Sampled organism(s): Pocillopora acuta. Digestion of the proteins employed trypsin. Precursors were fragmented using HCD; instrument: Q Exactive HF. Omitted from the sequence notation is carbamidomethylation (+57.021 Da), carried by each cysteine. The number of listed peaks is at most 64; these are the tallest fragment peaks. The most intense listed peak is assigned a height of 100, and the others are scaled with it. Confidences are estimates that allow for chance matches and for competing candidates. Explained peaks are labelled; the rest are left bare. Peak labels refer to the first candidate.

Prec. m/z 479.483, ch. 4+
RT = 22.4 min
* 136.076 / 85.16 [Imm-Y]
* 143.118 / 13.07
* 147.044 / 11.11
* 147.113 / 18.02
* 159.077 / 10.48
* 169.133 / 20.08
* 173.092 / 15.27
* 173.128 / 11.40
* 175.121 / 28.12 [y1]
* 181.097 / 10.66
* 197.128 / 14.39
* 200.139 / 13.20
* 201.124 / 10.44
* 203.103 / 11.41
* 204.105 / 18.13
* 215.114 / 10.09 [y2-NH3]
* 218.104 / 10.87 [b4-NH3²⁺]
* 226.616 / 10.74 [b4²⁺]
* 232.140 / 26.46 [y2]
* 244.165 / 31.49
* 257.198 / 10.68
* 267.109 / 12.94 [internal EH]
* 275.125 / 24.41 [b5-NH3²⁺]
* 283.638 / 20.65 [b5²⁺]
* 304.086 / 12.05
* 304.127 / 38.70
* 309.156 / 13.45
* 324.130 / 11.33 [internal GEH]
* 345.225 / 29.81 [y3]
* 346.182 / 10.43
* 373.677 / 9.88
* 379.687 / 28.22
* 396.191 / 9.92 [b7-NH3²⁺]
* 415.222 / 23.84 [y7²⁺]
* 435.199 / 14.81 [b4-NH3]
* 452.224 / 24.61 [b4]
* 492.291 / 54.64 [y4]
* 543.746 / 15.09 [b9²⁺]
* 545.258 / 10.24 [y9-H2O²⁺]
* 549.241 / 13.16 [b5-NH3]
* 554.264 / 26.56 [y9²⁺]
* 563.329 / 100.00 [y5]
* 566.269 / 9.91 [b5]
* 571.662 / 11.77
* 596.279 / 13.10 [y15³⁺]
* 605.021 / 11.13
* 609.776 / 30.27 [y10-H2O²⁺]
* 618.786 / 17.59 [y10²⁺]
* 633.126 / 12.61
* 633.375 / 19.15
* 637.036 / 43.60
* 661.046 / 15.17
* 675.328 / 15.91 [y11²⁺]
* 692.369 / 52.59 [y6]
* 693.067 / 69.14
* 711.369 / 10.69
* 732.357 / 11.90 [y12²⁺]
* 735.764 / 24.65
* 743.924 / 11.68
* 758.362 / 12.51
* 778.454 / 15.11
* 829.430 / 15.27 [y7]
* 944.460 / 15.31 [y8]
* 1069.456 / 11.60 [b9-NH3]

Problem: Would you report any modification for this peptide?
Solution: No modifications to list.

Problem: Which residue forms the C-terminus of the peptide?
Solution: R = arginine.

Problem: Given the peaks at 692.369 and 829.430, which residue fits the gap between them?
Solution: A gap of 137.061 fits histidine (H), residue mass 137.059.

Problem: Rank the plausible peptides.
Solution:
1. KGEHNLEYDHEAFLGR	99%